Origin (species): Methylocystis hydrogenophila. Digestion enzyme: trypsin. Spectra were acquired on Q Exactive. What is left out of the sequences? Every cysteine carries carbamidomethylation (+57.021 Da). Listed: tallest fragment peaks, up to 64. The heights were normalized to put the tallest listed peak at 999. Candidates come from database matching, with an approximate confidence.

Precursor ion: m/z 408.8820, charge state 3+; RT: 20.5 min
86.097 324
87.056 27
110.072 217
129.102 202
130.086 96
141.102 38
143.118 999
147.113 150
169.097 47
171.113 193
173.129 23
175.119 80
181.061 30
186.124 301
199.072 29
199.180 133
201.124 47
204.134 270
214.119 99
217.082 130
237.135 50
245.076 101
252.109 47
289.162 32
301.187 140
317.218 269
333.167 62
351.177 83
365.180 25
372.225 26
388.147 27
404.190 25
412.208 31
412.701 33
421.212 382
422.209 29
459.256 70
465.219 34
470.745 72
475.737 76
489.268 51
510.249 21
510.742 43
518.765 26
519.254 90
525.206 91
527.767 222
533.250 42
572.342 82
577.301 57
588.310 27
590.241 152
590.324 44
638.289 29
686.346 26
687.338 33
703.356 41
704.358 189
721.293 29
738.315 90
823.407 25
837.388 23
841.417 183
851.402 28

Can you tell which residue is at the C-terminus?
Lysine, written K.

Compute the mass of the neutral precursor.
Result 1223.624 Da; calc: (m/z − 1.00728) × 3.

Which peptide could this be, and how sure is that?
AVNVHNTGDIGK (firm, 99%)

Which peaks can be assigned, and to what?
y1 (147.113); y2 (204.134); y3 (317.218); y5 (489.268); y7 (704.358); y8 (841.417); y8 2+ (421.212); y9 2+ (470.745); y10 2+ (527.767); y11 2+ (577.301); b2 (171.113); y1-H2O (129.102); y1-NH3 (130.086); y2-H2O (186.124); y7-H2O (686.346); y8-H2O (823.407); y8-H2O 2+ (412.208); y8-NH3 2+ (412.701); y10-H2O 2+ (518.765); y10-NH3 2+ (519.254); a2 (143.118); internal-VN (214.119); internal-VH (237.135); internal-HN (252.109); internal-NVH (351.177); internal-NTGD (388.147); internal-NVHN (465.219); imm L/I (86.097); imm N (87.056); imm H (110.072)